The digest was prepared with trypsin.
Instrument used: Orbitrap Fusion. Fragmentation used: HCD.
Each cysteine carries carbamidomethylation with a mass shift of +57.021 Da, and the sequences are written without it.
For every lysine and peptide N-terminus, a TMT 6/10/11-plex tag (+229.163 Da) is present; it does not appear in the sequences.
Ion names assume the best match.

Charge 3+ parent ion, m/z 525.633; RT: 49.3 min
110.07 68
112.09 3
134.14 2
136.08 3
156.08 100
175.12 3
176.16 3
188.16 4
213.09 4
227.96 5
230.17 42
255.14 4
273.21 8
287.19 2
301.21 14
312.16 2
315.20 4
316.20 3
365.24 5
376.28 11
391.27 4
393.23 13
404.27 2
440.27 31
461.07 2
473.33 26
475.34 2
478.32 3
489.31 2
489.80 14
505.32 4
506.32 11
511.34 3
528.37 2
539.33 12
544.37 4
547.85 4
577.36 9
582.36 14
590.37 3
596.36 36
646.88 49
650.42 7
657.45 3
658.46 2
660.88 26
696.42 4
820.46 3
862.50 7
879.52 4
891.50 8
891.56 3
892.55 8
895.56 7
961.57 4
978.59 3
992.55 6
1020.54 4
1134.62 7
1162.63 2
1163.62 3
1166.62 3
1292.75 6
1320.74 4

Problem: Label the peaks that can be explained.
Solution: 156.08 (y1 +H), 255.14 (y2 +V), 301.21 (b1 +A), 511.34 (b3 +PI), 879.52 (b6 +RPD), 440.27 (b6^2+), 978.59 (b7 +V), 489.80 (b7^2+), 539.33 (b8^2+ +V), 596.36 (b9^2+ +N), 1320.74 (b10 +E), 660.88 (b10^2+), 650.42 (b4-NH3), 862.50 (b6-NH3), 961.57 (b7-NH3), 273.21 (a1), 1292.75 (a10), 213.09 (int(PD)), 312.16 (int(PDV)), 110.07 (immonium H), 112.09 (immonium R-NH3), 230.17 (cleaved tag)

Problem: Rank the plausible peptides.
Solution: APIRPDVVNEVH
Match confidence: 0.99

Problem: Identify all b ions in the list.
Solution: b1, b3, b6, b7, b8, b9 and b10.

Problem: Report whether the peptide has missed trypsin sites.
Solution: No missed sites.

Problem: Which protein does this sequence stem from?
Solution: Large ribosomal subunit protein uL4 (RpL4, P09180), residues 33 to 44; it is shared, with other genes numbering 1.

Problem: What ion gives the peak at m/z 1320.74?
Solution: Peak at m/z 1320.74, assigned b10: the first 10 residues (APIRPDVVNE), charge 1+.